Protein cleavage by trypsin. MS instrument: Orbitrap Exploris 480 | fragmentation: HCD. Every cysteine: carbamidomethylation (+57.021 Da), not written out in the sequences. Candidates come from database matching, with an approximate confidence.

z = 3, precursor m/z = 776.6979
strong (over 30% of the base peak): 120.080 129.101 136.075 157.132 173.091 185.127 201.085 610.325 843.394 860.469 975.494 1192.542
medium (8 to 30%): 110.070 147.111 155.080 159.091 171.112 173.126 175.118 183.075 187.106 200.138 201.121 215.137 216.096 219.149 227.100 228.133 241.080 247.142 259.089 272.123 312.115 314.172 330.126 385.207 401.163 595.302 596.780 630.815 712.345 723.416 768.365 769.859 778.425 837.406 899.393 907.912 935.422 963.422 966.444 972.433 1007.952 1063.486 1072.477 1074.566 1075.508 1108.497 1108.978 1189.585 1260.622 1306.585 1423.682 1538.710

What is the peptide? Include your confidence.
IAEAEEFDYADVDHLGSYRK
P(correct): 99%
Other candidates: n/a

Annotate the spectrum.
185.127 [b2] | 136.075 [imm(Y)] | 157.132 [a2] | 129.101 [y1-H2O] | 201.085 [int AE] | 120.080 [imm(F)] | 860.469 [y7] | 610.325 [y5] | 843.394 [y14++] | 975.494 [y8] | 173.091 [int AE-CO] | 314.172 [b3] | 1260.622 [y11] | 110.070 [imm(H)] | 1189.585 [y10] | 712.345 [y12++] | 1074.566 [y9] | 1007.952 [y17++] | 907.912 [y15++] | 330.126 [int EAE] | 272.123 [int AEA] | 147.111 [y1] | 769.859 [y13++] | 1538.710 [y13] | 972.433 [y16++] | 1423.682 [y12] | 1072.477 [y18++] | 723.416 [y6] | 630.815 [y11++] | 259.089 [int EE] | 899.393 [y15-NH3++] | 183.075 [int AE-H2O] | 401.163 [int AEAE] | 963.422 [y16-H2O++] | 312.115 [int EAE-H2O] | 595.302 [y10++] | 171.112 [int LG] | 385.207 [b4] | 241.080 [int EE-H2O]

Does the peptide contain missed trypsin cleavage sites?
The peptide has 1, after R19.

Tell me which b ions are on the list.
b2, b3 and b4.

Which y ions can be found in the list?
y1, y5, y6, y7, y8, y9, y10, y11, y12, y13, y14, y15, y16, y17 and y18.